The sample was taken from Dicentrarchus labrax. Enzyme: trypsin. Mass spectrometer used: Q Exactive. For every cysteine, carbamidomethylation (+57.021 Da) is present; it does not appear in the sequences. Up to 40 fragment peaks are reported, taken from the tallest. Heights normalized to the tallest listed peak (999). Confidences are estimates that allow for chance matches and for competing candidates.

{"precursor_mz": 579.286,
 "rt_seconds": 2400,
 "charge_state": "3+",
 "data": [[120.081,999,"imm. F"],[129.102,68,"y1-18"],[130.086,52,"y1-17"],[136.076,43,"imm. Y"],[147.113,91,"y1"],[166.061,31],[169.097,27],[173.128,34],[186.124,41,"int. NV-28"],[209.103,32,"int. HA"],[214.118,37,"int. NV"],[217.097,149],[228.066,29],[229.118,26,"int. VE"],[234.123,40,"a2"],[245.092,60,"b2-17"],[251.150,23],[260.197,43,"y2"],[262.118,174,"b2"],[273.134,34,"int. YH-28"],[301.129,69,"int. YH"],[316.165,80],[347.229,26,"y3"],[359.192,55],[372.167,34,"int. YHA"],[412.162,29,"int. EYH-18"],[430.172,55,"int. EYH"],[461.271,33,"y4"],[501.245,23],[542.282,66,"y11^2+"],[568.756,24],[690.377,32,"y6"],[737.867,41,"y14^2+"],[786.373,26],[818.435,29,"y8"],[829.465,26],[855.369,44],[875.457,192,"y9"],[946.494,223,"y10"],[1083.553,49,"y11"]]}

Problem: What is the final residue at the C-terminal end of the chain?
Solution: K (lysine).

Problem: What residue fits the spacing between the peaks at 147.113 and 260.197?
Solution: It works out to 113.084, which fits leucine or isoleucine (L/I) (residue mass 113.084).

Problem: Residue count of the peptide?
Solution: 16 residues.

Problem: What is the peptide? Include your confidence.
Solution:
1. FNVEYHAGGATQNSIK | 99%

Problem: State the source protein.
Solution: Adenosine kinase (A0A8C4GDX3), residues 94 to 109; the same sequence is also encoded elsewhere (other genes: 9).

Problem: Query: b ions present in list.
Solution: b2.